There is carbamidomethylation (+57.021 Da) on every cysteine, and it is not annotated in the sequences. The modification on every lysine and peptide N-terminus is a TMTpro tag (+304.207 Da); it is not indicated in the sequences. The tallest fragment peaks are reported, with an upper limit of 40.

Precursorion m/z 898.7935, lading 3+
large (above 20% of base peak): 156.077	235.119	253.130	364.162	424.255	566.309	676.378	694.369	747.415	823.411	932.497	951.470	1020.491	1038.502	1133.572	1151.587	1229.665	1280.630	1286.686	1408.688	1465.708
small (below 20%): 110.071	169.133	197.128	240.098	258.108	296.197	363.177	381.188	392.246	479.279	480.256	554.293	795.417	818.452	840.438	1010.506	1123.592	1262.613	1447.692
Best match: SSSQEQSLEQGPSLNAAPVVQPH (prob. 99%)
Calculated mass: 2693.3581 Da
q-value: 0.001
Precursor neutral mass: 2693.359 Da
Termini: one end was not made by the enzyme
Order not fixed by the main ion series: P12-L14, P18-V19
Fragment assignments: {"immonium H": 110.071, "y1": 156.077, "internal PV-28": 169.133, "internal PV": 197.128, "y2-18": 235.119, "internal QE-18": 240.098, "y2": 253.130, "internal QE": 258.108, "internal PVV": 296.197, "y3-18": 363.177, "y3-17": 364.162, "y3": 381.188, "b1": 392.246, "internal PVVQ": 424.255, "b2": 479.279, "y4": 480.256, "internal PSLNAA": 554.293, "b3": 566.309, "y6": 676.378, "b4": 694.369, "y7": 747.415, "a5": 795.417, "y8": 818.452, "b5": 823.411, "y9": 932.497, "b6": 951.470, "a7": 1010.506, "b7-18": 1020.491, "b7": 1038.502, "a8": 1123.592, "b8-18": 1133.572, "b8": 1151.587, "y12": 1229.665, "b9-18": 1262.613, "b9": 1280.630, "y13": 1286.686, "b10": 1408.688, "b11-18": 1447.692, "b11": 1465.708}

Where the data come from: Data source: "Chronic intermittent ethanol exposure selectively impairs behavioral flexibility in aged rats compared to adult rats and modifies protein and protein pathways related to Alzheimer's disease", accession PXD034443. Species of origin: Rattus norvegicus. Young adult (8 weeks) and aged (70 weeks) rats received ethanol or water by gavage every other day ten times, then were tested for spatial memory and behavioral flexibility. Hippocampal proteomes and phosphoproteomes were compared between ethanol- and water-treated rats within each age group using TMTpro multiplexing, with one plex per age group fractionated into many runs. Proteolysis was carried out with trypsin. Acquired on Q Exactive HF.